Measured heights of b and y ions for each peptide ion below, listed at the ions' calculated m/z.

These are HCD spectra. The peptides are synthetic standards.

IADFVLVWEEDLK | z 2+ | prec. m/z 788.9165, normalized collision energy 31
147.113: 32 "y1"
185.128: 35 "b2"
260.197: 19 "y2"
300.155: 67 "b3"
375.224: 12 "y3"
447.224: 21 "b4"
504.266: 18 "y4"
546.292: 40 "b5"
633.309: 29 "y5"
659.376: 13 "b6"
819.388: 98 "y6"
918.457: 68 "y7"
1031.541: 100 "y8"
1130.609: 35 "y9"
1277.678: 12 "y10"
1392.705: 24 "y11"
1463.742: 4 "y12"

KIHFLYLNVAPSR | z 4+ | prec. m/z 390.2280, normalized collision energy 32
175.119: 32 "y1"
180.106: 8 "y3^2"
242.186: 2 "b2"
262.151: 7 "y2"
320.202: 2 "b5^2"
359.204: 100 "y3"
379.245: 2 "b3"
401.734: 13 "b6^2"
430.241: 12 "y4"
458.276: 11 "b7^2"
515.298: 8 "b8^2"
526.314: 3 "b4"
529.309: 2 "y5"
639.398: 6 "b5"
802.461: 11 "b6"
915.545: 8 "b7"
1029.588: 9 "b8"

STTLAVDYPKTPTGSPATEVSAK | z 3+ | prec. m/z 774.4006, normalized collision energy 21
189.087: 9 "b2"
290.135: 9 "b3"
401.719: 28 "y8^2"
403.219: 16 "b4"
445.235: 3 "y9^2"
474.256: 28 "b5"
572.796: 31 "y12^2"
589.309: 6 "b11^2"
623.320: 6 "y13^2"
634.341: 3 "y6"
688.351: 16 "b7"
705.378: 3 "y7"
735.894: 44 "y15^2"
760.386: 12 "b15^2"
802.430: 38 "y8"
808.912: 3 "b16^2"
817.425: 31 "y16^2"
851.415: 9 "b8"
874.939: 100 "y17^2"
889.463: 6 "y9"
924.473: 97 "y18^2"
946.484: 12 "y10"
959.991: 100 "y19^2"
1016.534: 25 "y20^2"
1047.532: 6 "y11"
1067.057: 25 "y21^2"
1144.584: 12 "y12"
1177.610: 12 "b11"
1519.764: 3 "b15"

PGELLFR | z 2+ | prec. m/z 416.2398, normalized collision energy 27
155.081: 17 "b2"
175.119: 6 "y1"
284.124: 17 "b3"
322.187: 8 "y2"
397.208: 6 "b4"
435.271: 16 "y3"
510.292: 2 "b5"
548.355: 22 "y4"
677.398: 26 "y5"
734.420: 100 "y6"

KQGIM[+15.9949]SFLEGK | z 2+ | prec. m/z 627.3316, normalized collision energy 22
147.113: 21 "y1"
204.134: 71 "y2"
257.161: 11 "b2"
333.177: 21 "y3"
427.266: 6 "b4"
446.261: 10 "y4"
554.279: 28 "b10^2"
563.284: 100 "y10^2"
574.302: 6 "b5"
680.361: 13 "y6"
808.402: 7 "b7"
827.397: 8 "y7"
921.486: 14 "b8"
997.502: 51 "y9"
1050.529: 63 "b9"
1107.550: 16 "b10"
1125.561: 58 "y10"

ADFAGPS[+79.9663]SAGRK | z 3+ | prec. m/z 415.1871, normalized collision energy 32
147.113: 24 "y1"
187.071: 56 "b2"
216.140: 6 "y4^2"
334.140: 22 "b3"
360.235: 26 "y3"
391.681: 9 "y7^2"
420.192: 37 "y8^2"
431.272: 29 "y4"
455.711: 30 "y9^2"
518.305: 100 "y5"
839.377: 13 "y8"

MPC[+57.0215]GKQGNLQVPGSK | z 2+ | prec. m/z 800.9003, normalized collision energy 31
147.113: 2 "y1"
229.101: 2 "b2"
234.145: 5 "y2"
291.166: 4 "y3"
388.219: 100 "y4"
389.131: 6 "b3"
446.153: 2 "b4"
487.287: 9 "y5"
557.760: 2 "b10^2"
574.248: 5 "b5"
607.294: 2 "b11^2"
615.346: 3 "y6"
686.854: 7 "y13^2"
702.306: 5 "b6"
735.380: 20 "y14^2"
759.328: 1 "b7"
873.371: 2 "b8"
899.495: 8 "y9"
986.455: 4 "b9"
1027.553: 5 "y10"
1114.513: 8 "b10"
1155.648: 1 "y11"
1212.670: 6 "y12"
1213.582: 25 "b11"
1372.700: 5 "y13"

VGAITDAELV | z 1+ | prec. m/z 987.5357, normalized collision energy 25
228.134: 10 "b3"
231.170: 3 "y2"
341.218: 12 "b4"
442.266: 11 "b5"
546.277: 2 "y5"
557.293: 27 "b6"
628.330: 34 "b7"
647.325: 12 "y6"
757.373: 100 "b8"
760.409: 3 "y7"
870.457: 62 "b9"